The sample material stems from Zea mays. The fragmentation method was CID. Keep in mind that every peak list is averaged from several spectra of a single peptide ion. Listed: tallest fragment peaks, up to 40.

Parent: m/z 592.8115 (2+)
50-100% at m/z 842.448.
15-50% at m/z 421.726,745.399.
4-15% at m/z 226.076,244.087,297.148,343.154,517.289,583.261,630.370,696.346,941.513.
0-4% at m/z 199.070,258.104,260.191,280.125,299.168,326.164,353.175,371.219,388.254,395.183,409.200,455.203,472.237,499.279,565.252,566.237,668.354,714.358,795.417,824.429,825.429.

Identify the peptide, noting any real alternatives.
ENVPDIEQLK 99%

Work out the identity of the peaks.
260.191 y2; 388.254 y3; 517.289 y4; 630.370 y5; 745.399 y6; 842.448 y7; 421.726 y7(2+); 941.513 y8; 244.087 b2; 343.154 b3; 371.219 y3-17; 499.279 y4-18; 824.429 y7-18; 825.429 y7-17; 226.076 b2-18; 258.104 internal EQ; 326.164 internal PDI; 455.203 internal PDIE; 583.261 internal PDIEQ; 696.346 internal PDIEQL

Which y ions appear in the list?
y2, y3, y4, y5, y6, y7 and y8.

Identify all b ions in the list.
b2 and b3.

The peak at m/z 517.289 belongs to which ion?
For m/z 517.289, the assignment is y4: the last 4 residues (EQLK), charge 1+.